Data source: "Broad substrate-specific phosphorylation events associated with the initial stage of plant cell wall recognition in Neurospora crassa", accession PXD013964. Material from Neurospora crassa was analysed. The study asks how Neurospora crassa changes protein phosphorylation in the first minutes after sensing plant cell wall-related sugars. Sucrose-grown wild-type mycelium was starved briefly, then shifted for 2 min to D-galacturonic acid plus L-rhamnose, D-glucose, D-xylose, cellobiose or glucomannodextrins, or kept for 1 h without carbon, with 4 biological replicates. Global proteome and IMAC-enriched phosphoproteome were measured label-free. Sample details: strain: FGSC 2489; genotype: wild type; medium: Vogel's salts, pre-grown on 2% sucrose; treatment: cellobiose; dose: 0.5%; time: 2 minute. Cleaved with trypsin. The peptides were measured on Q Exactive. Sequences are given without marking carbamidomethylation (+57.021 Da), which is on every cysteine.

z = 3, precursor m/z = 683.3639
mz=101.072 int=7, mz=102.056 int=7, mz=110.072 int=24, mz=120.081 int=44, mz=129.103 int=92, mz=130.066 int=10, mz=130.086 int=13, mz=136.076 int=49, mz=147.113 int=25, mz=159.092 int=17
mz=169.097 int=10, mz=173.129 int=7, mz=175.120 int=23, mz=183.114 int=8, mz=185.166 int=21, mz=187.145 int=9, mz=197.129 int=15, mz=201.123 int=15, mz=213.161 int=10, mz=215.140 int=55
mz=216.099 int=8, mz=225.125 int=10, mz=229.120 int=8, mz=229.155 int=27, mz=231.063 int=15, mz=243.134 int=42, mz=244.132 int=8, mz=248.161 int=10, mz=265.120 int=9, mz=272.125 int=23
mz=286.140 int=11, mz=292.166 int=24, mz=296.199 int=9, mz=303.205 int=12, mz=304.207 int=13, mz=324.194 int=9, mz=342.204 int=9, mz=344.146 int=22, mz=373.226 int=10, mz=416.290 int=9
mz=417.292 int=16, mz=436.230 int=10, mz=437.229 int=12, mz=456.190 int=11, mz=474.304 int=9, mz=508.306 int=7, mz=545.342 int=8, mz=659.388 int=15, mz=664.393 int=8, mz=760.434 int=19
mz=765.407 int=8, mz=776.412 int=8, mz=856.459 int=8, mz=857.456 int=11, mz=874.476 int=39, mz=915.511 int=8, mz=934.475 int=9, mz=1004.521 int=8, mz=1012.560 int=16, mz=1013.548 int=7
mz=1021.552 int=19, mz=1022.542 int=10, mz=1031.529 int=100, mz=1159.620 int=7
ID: ELVIDGVYKPSAAANFPTR (confidence 0.90)
Explained intensity: 37%
Bond coverage: 8 of 18
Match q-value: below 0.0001
Residues the ladder does not order: E1-L2, I4-Y8, S11-A12, A13-F16, P17-T18
Ions assigned:
mz=101.072 int=7 = ?, mz=102.056 int=7 = a1, mz=110.072 int=24 = ?, mz=120.081 int=44 = imm(F), mz=129.103 int=92 = ?, mz=130.066 int=10 = ?, mz=130.086 int=13 = ?, mz=136.076 int=49 = imm(Y), mz=147.113 int=25 = ?, mz=159.092 int=17 = ?
mz=169.097 int=10 = ?, mz=173.129 int=7 = ?, mz=175.120 int=23 = y1, mz=183.114 int=8 = ?, mz=185.166 int=21 = ?, mz=187.145 int=9 = ?, mz=197.129 int=15 = ?, mz=201.123 int=15 = ?, mz=213.161 int=10 = ?, mz=215.140 int=55 = a2
mz=216.099 int=8 = ?, mz=225.125 int=10 = b2-H2O, mz=229.120 int=8 = ?, mz=229.155 int=27 = ?, mz=231.063 int=15 = ?, mz=243.134 int=42 = b2, mz=244.132 int=8 = ?, mz=248.161 int=10 = ?, mz=265.120 int=9 = ?, mz=272.125 int=23 = internal-DGV
mz=286.140 int=11 = internal-IDG, mz=292.166 int=24 = ?, mz=296.199 int=9 = ?, mz=303.205 int=12 = ?, mz=304.207 int=13 = ?, mz=324.194 int=9 = b3-H2O, mz=342.204 int=9 = b3, mz=344.146 int=22 = ?, mz=373.226 int=10 = y3, mz=416.290 int=9 = ?
mz=417.292 int=16 = ?, mz=436.230 int=10 = ?, mz=437.229 int=12 = ?, mz=456.190 int=11 = ?, mz=474.304 int=9 = ?, mz=508.306 int=7 = ?, mz=545.342 int=8 = ?, mz=659.388 int=15 = ?, mz=664.393 int=8 = ?, mz=760.434 int=19 = ?
mz=765.407 int=8 = ?, mz=776.412 int=8 = y7, mz=856.459 int=8 = ?, mz=857.456 int=11 = ?, mz=874.476 int=39 = ?, mz=915.511 int=8 = ?, mz=934.475 int=9 = y9, mz=1004.521 int=8 = ?, mz=1012.560 int=16 = ?, mz=1013.548 int=7 = ?
mz=1021.552 int=19 = ?, mz=1022.542 int=10 = ?, mz=1031.529 int=100 = y10, mz=1159.620 int=7 = y11